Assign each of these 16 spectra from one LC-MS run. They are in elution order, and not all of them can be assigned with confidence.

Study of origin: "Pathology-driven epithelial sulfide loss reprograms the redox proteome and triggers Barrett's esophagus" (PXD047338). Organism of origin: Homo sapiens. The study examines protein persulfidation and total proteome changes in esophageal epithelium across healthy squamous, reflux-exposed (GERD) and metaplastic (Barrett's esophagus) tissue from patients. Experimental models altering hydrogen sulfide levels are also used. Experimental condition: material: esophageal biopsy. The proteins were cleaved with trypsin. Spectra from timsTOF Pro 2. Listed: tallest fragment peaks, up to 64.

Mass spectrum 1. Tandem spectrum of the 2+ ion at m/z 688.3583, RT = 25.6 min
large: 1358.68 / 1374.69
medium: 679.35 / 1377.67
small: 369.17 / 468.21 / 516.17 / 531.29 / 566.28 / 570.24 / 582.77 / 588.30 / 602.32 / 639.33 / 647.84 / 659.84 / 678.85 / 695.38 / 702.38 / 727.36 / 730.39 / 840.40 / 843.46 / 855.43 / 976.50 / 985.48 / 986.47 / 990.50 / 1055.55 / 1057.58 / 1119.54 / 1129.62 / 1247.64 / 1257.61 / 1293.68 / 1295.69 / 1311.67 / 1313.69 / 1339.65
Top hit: QKEM[Oxidation]LQAQLDR
Confidence in the match: probable, 90%
Error: +6.9 ppm
Organism: Homo sapiens
Ions assigned:
531.29: y(4)
602.32: y(5)
730.39: y(6)
843.46: y(7)
990.50: y(8)
1119.54: y(9)
1247.64: y(10)
1055.55: y(9)-CH4SO
369.17: b(3)-NH3
679.35: prec-H2O++

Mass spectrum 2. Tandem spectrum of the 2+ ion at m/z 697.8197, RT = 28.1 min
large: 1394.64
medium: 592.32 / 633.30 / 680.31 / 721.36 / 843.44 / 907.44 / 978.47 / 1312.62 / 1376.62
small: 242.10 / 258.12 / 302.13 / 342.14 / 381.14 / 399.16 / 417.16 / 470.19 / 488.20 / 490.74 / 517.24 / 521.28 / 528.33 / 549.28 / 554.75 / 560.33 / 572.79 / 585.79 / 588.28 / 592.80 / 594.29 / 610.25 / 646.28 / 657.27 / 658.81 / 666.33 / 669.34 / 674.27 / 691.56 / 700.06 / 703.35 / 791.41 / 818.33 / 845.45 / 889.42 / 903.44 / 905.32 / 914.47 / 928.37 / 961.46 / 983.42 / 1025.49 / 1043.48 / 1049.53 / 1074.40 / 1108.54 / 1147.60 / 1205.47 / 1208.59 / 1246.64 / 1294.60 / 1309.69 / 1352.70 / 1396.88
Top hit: EGTEAWEAAM[Oxidation]KR
Confidence in the match: secure, 99%
Error: -3.4 ppm
Organism: Homo sapiens
Ions assigned:
521.28: y(4)
592.32: y(5)
721.36: y(6)
907.44: y(7)
978.47: y(8)
1208.59: y(10)
633.30: y(11)++
417.16: b(4)
488.20: b(5)
674.27: b(6)
528.33: y(5)-CH4SO
703.35: y(6)-H2O
843.44: y(7)-CH4SO
889.42: y(7)-H2O
961.46: y(8)-NH3
470.19: b(5)-H2O
1074.40: b(10)-H2O
646.28: a(6)
1394.64: prec
302.13: internal-TEA

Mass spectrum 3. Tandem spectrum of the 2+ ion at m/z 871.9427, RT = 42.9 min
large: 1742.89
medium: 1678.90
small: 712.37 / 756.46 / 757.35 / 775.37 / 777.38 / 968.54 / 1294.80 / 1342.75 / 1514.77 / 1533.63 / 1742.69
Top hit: VEGDM[Oxidation]KVPDVDIKGPK
Confidence in the match: probable, 90%
Error: -12.2 ppm
Organism: Homo sapiens
Ions assigned:
756.46: y(7)
968.54: y(9)
1342.75: y(12)
1514.77: y(14)
775.37: b(7)
757.35: b(7)-H2O
1742.89: prec

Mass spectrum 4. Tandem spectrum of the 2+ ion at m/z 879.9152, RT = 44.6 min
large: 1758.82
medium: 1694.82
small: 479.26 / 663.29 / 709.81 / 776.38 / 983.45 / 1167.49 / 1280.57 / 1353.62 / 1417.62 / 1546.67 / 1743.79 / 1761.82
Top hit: VIEHIM[Oxidation]EDLDTNADK
Confidence in the match: probable, 90%
Error: +0.9 ppm
Organism: Homo sapiens
Ions assigned:
663.29: y(6)
776.38: y(7)
1167.49: y(10)
1280.57: y(11)
1417.62: y(12)
1546.67: y(13)
479.26: b(4)
983.45: b(8)
1353.62: y(12)-CH4SO
1758.82: prec

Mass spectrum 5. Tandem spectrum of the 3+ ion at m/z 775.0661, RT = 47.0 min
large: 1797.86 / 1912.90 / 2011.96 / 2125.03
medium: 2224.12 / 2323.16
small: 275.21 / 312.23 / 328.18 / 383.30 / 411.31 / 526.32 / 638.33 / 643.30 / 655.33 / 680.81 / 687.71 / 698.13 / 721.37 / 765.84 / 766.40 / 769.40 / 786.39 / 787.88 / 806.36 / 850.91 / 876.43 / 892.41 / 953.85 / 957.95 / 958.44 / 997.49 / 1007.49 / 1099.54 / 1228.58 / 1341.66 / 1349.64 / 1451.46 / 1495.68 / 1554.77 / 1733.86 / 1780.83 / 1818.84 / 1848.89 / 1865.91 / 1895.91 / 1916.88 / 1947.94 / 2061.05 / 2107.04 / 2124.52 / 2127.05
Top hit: VVIVDPETNKEM[Oxidation]SVQEAYKK
Confidence in the match: secure, 99%
Error: -0.5 ppm
Organism: Homo sapiens
Ions assigned:
275.21: y(2)
766.40: y(6)
1099.54: y(9)
1228.58: y(10)
786.39: y(13)++
850.91: y(14)++
1797.86: y(15)
1912.90: y(16)
2011.96: y(17)
2125.03: y(18)
2224.12: y(19)
312.23: b(3)
526.32: b(5)
1733.86: y(15)-CH4SO
1780.83: y(15)-NH3
1848.89: y(16)-CH4SO
997.49: y(17)-H2O++
2061.05: y(18)-CH4SO
2107.04: y(18)-H2O
769.40: prec-NH3+++

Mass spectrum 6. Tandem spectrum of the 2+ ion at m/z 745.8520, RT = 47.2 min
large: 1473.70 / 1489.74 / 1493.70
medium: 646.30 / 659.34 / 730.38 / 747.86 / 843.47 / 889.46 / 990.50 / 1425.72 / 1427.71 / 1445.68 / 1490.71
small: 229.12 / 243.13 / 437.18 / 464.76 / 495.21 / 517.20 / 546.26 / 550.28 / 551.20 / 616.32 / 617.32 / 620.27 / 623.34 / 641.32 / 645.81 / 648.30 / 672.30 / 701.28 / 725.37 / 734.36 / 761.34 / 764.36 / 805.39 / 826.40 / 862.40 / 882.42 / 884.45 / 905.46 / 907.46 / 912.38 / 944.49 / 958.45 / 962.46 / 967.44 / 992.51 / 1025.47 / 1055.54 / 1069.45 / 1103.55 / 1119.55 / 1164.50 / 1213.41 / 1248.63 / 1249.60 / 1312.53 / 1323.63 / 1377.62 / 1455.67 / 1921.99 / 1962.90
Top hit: IEEEM[Oxidation]LALQNER
Confidence in the match: probable, 90%
Error: -12.6 ppm
Organism: Homo sapiens
Ions assigned:
546.26: y(4)
659.34: y(5)
730.38: y(6)
843.47: y(7)
990.50: y(8)
1119.55: y(9)
1377.62: y(11)
243.13: b(2)
761.34: b(6)
1055.54: y(9)-CH4SO
1490.71: prec

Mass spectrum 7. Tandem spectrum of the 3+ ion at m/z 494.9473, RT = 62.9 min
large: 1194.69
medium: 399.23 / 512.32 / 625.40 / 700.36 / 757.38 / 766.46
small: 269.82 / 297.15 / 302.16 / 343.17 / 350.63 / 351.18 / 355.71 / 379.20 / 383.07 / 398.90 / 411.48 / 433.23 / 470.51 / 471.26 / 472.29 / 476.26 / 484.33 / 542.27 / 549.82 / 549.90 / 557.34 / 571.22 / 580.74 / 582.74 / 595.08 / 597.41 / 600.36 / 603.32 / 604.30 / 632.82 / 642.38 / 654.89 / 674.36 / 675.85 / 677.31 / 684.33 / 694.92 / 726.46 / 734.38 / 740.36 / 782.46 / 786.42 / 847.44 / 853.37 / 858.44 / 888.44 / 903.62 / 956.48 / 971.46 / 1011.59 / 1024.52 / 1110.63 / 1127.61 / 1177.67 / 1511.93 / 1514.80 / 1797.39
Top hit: RELLLTGPGLEER
Confidence in the match: secure, 99%
Error: -0.1 ppm
Organism: Homo sapiens
Ions assigned:
603.32: y(5)
302.16: y(5)++
700.36: y(6)
757.38: y(7)
379.20: y(7)++
858.44: y(8)
399.23: b(3)
512.32: b(4)
625.40: b(5)
726.46: b(6)
740.36: y(7)-NH3
766.46: b(7)-NH3
484.33: a(4)
597.41: a(5)

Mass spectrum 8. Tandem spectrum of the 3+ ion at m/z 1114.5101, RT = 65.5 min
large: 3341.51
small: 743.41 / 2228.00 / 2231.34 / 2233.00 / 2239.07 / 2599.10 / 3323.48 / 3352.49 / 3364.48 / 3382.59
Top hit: NHEEEM[Oxidation]NALRGQVGGDVNVEM[Oxidation]DAAPGVDLSR
Confidence in the match: uncertain, 60%
Close rivals: another sequence or form, uncertain, 40%
Ions assigned:
743.41: y(7)
2599.10: b(24)
3341.51: prec

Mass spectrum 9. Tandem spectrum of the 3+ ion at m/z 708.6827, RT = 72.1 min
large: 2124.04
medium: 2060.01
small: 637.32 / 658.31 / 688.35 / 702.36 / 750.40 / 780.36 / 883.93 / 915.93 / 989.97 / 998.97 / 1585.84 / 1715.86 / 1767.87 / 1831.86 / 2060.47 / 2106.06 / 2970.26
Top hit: GRLDSELRGM[Oxidation]QDLVEDFK
Confidence in the match: probable, 90%
Error: -2.6 ppm
Organism: Homo sapiens
Ions assigned:
637.32: y(5)
750.40: y(6)
658.31: b(6)
1715.86: b(15)
915.93: b(16)++
2124.04: prec

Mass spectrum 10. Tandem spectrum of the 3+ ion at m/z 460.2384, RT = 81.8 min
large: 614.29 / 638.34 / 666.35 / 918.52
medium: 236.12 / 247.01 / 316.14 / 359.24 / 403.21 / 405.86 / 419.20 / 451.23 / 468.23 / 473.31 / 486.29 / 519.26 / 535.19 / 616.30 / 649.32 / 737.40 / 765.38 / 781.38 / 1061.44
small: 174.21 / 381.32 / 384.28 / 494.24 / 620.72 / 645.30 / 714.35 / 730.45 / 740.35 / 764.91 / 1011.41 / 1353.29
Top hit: SRGFAFVYFER
Confidence in the match: probable, 90%
Error: +7.5 ppm
Organism: Homo sapiens
Ions assigned:
451.23: y(3)
614.29: y(4)
519.26: b(5)
666.35: b(6)
638.34: a(6)

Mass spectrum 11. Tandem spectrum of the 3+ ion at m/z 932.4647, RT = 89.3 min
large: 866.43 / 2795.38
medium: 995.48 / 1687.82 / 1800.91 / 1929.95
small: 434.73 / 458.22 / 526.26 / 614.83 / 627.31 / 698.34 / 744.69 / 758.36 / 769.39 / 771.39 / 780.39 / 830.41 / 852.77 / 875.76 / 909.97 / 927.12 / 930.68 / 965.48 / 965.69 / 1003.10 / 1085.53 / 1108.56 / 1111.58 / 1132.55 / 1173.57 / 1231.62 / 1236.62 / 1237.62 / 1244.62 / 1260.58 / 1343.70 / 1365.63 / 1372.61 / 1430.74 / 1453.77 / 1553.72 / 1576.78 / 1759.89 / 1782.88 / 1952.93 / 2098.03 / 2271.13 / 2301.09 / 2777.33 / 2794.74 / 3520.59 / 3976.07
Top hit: LGPGGLDDRYSLVSEQLEPAATSTYR
Confidence in the match: probable, 90%
Error: -1.8 ppm
Organism: Homo sapiens
Ions assigned:
526.26: y(4)
627.31: y(5)
698.34: y(6)
769.39: y(7)
866.43: y(8)
995.48: y(9)
1108.56: y(10)
1236.62: y(11)
2301.09: y(20)
875.76: y(24)+++
1244.62: b(12)
1343.70: b(13)
1430.74: b(14)
780.39: b(15)++
1687.82: b(16)
1800.91: b(17)
1929.95: b(18)
965.48: b(18)++
2098.03: b(20)
771.39: b(15)-H2O++
1782.88: b(17)-H2O
2795.38: prec
458.22: internal-SEQL
1237.62: y(11) isotope

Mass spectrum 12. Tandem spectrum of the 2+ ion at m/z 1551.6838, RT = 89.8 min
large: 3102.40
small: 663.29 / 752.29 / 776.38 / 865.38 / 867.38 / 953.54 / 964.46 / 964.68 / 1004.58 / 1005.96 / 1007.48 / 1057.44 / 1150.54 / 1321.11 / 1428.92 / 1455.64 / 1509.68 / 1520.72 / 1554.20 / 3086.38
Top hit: TLYEMELSQMQSHASDTSVVLSM[Oxidation]DNNR
Confidence in the match: uncertain, 60%
Close rivals: another sequence or form, uncertain, 40%
Ions assigned:
752.29: y(6)
865.38: y(7)
964.46: y(8)
1150.54: y(10)
1455.64: b(26)-H2O++
3102.40: prec

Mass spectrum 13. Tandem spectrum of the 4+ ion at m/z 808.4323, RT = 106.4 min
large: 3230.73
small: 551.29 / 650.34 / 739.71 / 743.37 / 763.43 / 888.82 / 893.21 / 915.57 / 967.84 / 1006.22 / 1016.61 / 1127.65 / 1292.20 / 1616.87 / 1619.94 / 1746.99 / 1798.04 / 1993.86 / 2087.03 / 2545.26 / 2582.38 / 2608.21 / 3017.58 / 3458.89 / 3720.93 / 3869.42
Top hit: SKNILFVITKPDVYKSPASDTYIVFGEAK
Confidence in the match: probable, 90%
Error: -8.5 ppm
Organism: Homo sapiens
Ions assigned:
551.29: y(5)
650.34: y(6)
763.43: y(7)
2087.03: y(19)
967.84: y(26)+++
915.57: b(8)
1016.61: b(9)
1746.99: b(15)
3230.73: prec

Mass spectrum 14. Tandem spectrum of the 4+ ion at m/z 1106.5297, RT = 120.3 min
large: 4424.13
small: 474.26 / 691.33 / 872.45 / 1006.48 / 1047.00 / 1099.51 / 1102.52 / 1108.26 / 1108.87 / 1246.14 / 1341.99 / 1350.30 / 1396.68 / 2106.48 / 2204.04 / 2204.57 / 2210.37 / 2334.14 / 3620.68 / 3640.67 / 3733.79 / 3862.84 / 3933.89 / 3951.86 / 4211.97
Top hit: VLYDAELSQM[Oxidation]QTHVSDTSVVLSM[Oxidation]DNNRNLDLDSIIAEVR
Confidence in the match: uncertain, 60%
Close rivals: another sequence or form, uncertain, 40%
Ions assigned:
474.26: y(4)
1396.68: y(25)++
691.33: b(6)

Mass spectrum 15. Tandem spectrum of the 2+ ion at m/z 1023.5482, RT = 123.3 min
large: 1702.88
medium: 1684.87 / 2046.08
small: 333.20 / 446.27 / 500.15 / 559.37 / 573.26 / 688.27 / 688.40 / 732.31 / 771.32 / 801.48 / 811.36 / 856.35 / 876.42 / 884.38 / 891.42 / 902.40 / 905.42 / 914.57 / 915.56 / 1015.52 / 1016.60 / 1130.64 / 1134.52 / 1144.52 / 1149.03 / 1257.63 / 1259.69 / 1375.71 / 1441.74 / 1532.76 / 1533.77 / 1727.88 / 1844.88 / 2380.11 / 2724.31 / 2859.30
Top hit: GLGTDEDTLIEILASRTNK
Confidence in the match: probable, 90%
Error: +8.7 ppm
Organism: Homo sapiens
Ions assigned:
573.26: b(6)
688.27: b(7)
902.40: b(9)
1144.52: b(11)
1257.63: b(12)
1441.74: b(14)
1684.87: b(16)
771.32: b(8)-H2O

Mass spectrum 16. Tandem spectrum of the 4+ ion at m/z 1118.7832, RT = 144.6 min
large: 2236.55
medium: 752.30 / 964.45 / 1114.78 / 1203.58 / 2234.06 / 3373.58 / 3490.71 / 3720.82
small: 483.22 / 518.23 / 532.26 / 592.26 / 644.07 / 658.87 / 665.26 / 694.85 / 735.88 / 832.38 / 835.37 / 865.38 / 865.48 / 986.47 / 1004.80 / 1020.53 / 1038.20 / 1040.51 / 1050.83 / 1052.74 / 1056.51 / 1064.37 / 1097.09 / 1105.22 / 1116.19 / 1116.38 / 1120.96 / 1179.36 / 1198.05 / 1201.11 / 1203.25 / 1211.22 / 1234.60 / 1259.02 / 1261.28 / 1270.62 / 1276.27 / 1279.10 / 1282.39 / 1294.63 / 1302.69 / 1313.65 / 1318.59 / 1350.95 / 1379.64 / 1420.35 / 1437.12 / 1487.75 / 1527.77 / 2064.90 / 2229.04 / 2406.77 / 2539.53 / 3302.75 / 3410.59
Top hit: VDSLNDEINFLKVLYDAELSQM[Oxidation]QTHVSDTSVVLSM[Oxidation]DNNR
Confidence in the match: uncertain, 60%
Close rivals: another sequence or form, uncertain, 40%
Ions assigned:
518.23: y(4)
665.26: y(5)
752.30: y(6)
865.38: y(7)
964.45: y(8)
532.26: y(9)++
694.85: b(12)++
1487.75: b(13)
1203.25: b(32)+++
3720.82: b(33)
735.88: b(13)-NH3++
3490.71: b(31)-H2O
2236.55: prec++
1203.58: b(32)+++ isotope